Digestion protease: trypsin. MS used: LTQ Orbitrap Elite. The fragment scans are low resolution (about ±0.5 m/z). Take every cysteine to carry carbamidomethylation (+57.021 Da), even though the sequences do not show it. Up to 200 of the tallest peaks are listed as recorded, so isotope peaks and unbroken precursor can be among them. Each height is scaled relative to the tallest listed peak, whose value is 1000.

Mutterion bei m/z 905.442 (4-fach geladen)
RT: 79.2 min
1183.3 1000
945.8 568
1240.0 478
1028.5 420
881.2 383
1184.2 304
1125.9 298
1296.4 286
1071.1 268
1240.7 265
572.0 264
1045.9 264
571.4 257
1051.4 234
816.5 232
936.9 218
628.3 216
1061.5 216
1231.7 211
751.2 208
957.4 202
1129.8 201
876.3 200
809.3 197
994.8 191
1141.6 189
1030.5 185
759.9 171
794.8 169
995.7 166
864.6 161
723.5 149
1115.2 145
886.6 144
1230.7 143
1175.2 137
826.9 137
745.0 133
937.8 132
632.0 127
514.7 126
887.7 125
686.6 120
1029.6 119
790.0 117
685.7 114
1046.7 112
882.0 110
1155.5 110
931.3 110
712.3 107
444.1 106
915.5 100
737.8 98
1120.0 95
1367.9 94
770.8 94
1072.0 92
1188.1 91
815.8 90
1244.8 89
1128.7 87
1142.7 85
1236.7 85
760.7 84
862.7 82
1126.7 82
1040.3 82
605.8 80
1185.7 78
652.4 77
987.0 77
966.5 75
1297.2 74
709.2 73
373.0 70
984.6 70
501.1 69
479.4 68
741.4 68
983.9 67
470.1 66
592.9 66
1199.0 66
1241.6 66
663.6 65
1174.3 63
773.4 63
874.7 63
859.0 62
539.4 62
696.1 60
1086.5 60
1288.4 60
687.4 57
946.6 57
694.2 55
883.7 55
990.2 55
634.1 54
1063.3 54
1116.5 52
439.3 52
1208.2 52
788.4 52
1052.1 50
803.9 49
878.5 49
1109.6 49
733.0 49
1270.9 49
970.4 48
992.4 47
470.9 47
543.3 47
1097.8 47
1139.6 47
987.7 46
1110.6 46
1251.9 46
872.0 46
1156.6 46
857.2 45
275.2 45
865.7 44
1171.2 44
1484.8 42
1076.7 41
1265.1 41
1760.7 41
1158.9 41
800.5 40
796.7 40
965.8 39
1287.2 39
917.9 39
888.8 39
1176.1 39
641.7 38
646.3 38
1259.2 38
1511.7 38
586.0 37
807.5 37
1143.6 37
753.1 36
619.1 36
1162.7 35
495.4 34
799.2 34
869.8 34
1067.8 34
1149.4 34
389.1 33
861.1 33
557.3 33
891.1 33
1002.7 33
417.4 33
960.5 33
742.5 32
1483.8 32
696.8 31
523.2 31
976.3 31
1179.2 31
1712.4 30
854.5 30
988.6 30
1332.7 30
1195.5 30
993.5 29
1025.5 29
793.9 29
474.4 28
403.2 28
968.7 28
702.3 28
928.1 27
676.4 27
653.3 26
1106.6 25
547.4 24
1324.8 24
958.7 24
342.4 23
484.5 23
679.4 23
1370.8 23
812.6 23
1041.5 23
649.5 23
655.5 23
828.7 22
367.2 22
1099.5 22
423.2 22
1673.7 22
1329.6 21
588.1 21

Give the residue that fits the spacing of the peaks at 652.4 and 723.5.
The gap amounts to 71.1; the matching residue is alanine (A) at residue mass 71.0.

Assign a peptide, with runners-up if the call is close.
IRTWEEAAAILDCTVEELQQCNGHAALTYQK (confident, 99%)

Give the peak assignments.
275.2: y2 +QK, 652.4: y5 +LTY, 723.5: y6 +A, 931.3: y8 +HA, 632.0: y11 2+ +CNG, 759.9: y13 2+ +QQ, 1760.7: y15 +EL, 881.2: y15 2+, 945.8: y16 2+ +E, 1045.9: y18 2+ +TV, 1125.9: y19 2+ +C, 1183.3: y20 2+ +D, 1240.0: y21 2+ +L, 826.9: y21 3+, 1296.4: y22 2+ +I, 864.6: y22 3+, 557.3: b4, 957.4: b8, 1028.5: b9 +A, 514.7: b9 2+, 1141.6: b10 +I, 571.4: b10 2+, 1051.4: b18 2+, 1115.2: b19 2+ +Q, 1230.7: y21-H2O 2+, 1236.7: b11-H2O, 994.8: b17 2+ or y17 2+, 653.3: y5 13C, 1029.6: b9 13C, 1142.7: b10 13C

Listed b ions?
b4, b8, b9, b10, b18 and b19.

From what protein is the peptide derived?
LysM domain-containing protein (Tb05.45E22.300, Q57Z45), residues 552 to 582.

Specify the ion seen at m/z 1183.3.
Ion y20 2+ is the peak at m/z 1183.3: the last 20 residues (DCTVEELQQCNGHAALTYQK), charge 2+.